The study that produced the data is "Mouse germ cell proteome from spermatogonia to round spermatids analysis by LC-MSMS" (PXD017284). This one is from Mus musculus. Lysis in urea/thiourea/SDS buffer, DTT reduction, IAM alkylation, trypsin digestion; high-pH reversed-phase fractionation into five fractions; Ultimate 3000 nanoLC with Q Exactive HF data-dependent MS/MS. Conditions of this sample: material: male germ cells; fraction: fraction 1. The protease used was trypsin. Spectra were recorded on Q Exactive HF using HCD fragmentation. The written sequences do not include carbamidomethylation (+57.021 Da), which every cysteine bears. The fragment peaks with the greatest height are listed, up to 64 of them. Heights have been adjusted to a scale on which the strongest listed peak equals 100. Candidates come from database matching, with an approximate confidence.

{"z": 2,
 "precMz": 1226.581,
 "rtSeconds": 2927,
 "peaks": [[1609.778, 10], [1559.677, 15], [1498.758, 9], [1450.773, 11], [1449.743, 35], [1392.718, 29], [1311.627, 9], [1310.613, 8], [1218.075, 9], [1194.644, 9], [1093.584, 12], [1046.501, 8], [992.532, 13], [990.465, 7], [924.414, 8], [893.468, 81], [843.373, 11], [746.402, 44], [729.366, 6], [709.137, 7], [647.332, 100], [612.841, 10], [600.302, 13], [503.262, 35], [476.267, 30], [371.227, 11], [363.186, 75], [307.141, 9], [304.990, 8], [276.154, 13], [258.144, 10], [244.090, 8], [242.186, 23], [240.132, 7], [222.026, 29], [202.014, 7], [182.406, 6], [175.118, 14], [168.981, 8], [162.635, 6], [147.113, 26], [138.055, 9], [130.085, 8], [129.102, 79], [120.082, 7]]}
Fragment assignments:
120.082 → Imm-F
129.102 → y1-H2O
130.085 → y1-NH3
147.113 → y1
242.186 → b2
244.090 → int EN
258.144 → y2-H2O
276.154 → y2
363.186 → y3
371.227 → b3
476.267 → y4
600.302 → b5
647.332 → y6
729.366 → y7-NH3
746.402 → y7
843.373 → b7
893.468 → y8
992.532 → y9
1093.584 → y10
1194.644 → y11
1218.075 → p-NH3²⁺
1392.718 → y13
1449.743 → y14
1559.677 → b14
1609.778 → y15
Interpretation: LKENDENCGPTTTVFVGNISEK, almost certain
Modifications: only the fixed ones | Formula: C103H166N28O39S | Source protein: RNA-binding protein 25 (Rbm25, B2RY56) | Residues: 76-97 | Organism: Mus musculus | Stretches of unproven order: L1-K2, N4-D5, E6-N7, P10-T11, G17-N18